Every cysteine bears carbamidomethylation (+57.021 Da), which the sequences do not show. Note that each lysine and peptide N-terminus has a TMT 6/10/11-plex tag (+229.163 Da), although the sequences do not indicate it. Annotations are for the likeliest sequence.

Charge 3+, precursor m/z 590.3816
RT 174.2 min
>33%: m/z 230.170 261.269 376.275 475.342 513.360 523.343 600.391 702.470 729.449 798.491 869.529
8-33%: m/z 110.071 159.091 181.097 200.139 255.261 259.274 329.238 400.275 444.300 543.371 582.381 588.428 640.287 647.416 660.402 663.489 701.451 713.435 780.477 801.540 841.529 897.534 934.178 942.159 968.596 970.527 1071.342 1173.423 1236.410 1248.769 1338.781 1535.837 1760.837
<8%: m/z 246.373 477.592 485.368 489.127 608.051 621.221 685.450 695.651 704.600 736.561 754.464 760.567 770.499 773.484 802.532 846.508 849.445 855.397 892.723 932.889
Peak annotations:
230.170 whole tag
329.238 b1
376.275 y1
400.275 b2
475.342 y2
485.368 a3
513.360 b3
582.381 b4-H2O
588.428 y3
600.391 b4
685.450 y4-NH3
702.470 y4
770.499 a6
780.477 b6-H2O
798.491 b6
801.540 y5
841.529 a7
869.529 b7
968.596 b8
Candidates:
#1 VAISPTAVVNLVK (confident, 99%)
Mods: only the fixed ones
Bond coverage: 11 of 12
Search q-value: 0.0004
Protein match: NAD(P) transhydrogenase, mitochondrial (MGAL_10B079845, A0A8B6HSX3)
Protein positions: 67-79
Taxon: Mytilus galloprovincialis
Neutral mass: 1768.123 Da
Residues whose order the peaks leave open: P5-T6

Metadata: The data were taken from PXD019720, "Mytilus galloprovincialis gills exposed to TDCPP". Species: Mytilus galloprovincialis. The sample: run type: fraction series; material: gills; mixed conditions: control, solvent control (acetone) and TDCPP 10 µg/L at 7 and 28 days; extract: high pH reversed-phase peptide fraction; fraction: fraction 8. Proteins were subjected to digestion with trypsin. The mass spectrometer used for acquisition was LTQ Orbitrap Elite.